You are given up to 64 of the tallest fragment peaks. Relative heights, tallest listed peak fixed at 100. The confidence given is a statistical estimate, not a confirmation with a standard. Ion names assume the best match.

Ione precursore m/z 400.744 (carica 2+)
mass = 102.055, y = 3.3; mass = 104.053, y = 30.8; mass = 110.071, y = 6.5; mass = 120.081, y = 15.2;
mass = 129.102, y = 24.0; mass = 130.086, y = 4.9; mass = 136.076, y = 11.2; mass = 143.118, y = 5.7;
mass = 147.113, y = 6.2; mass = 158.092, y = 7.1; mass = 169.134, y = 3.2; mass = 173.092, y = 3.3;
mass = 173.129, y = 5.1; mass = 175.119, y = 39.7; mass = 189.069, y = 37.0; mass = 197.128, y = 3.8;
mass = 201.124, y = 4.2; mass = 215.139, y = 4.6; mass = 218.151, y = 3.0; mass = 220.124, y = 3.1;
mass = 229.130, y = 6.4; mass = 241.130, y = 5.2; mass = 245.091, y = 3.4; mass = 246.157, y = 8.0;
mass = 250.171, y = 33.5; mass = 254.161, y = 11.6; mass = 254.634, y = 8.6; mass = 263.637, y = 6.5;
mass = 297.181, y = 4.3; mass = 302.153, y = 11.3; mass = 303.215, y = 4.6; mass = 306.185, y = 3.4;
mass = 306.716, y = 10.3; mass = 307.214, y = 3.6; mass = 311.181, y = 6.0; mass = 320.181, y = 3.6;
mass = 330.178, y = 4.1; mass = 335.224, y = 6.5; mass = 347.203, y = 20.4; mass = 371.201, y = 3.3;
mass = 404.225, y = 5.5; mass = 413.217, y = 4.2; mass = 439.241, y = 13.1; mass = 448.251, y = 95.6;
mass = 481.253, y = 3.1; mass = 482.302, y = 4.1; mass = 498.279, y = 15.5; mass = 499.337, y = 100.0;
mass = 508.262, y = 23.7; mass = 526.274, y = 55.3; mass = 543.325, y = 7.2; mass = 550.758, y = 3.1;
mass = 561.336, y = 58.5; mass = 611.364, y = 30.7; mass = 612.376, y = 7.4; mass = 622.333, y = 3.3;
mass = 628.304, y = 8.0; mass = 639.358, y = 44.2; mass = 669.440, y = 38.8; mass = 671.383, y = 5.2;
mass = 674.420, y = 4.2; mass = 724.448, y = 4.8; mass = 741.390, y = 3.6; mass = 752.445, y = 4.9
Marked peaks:
175.119	y1 +R
303.215	y2 +K
499.337	y4 +PV
250.171	y4^2
306.716	y5^2 +L
669.440	y6 +G
335.224	y6^2
189.069	b2 +MG
302.153	b3 +L
498.279	b5 +PV
158.092	y1-NH3
104.053	M immonium
Rank 1: MGLPVKR
Estimated probability: 95%
Intensity explained: 36%
Backbone bonds with an ion: 5 of 6
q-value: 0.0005
Measured neutral mass: 799.473 Da
Another precursor seems to contribute: RPGQSLITTAR (3+), giving y2 246.157, b2 254.161, b3 311.181, y3 347.203, b4 439.241, y4 448.251, b5 526.274, y5 561.336, b6 639.358, y6 674.420, b7 752.445

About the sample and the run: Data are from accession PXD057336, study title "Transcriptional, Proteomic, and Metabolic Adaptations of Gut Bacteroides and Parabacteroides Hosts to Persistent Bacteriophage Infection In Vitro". Cleaved with trypsin. Instrument: Orbitrap Exploris 480, HCD.